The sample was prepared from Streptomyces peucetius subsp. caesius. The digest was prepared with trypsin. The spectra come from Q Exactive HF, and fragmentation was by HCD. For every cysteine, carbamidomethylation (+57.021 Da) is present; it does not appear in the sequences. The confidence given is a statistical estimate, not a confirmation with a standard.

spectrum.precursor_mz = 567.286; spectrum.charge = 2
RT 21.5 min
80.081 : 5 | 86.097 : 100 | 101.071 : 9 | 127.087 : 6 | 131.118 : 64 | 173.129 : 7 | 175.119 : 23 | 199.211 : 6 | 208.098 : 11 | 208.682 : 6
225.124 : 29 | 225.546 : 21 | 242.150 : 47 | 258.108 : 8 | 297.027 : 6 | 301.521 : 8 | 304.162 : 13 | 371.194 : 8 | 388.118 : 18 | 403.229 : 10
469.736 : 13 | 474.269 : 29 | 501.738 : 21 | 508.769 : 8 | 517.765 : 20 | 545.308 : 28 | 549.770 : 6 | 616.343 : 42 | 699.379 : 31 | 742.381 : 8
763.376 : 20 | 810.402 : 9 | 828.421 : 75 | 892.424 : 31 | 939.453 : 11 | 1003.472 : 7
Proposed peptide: LQEM[Oxidation]AAAVER 99%
Molecular formula: C46H80N14O17S
Backbone bonds with an ion: 8 of 9
Protein's organism: Streptomyces peucetius
Observed mass: 1132.557 Da
Residues the ladder does not order: L1-Q2
Assignments:
80.081 : 5 ? | 86.097 : 100 Imm-L/I | 101.071 : 9 Imm-Q | 127.087 : 6 ? | 131.118 : 64 ? | 173.129 : 7 ? | 175.119 : 23 y1 | 199.211 : 6 ? | 208.098 : 11 ? | 208.682 : 6 ?
225.124 : 29 b2-NH3 | 225.546 : 21 ? | 242.150 : 47 b2 | 258.108 : 8 int QE | 297.027 : 6 ? | 301.521 : 8 ? | 304.162 : 13 y2 | 371.194 : 8 b3 | 388.118 : 18 ? | 403.229 : 10 y3
469.736 : 13 ? | 474.269 : 29 y4 | 501.738 : 21 y9-H2O++ | 508.769 : 8 ? | 517.765 : 20 ? | 545.308 : 28 y5 | 549.770 : 6 ? | 616.343 : 42 y6 | 699.379 : 31 y7-CH4SO | 742.381 : 8 ?
763.376 : 20 y7 | 810.402 : 9 ? | 828.421 : 75 y8-CH4SO | 892.424 : 31 y8 | 939.453 : 11 ? | 1003.472 : 7 ?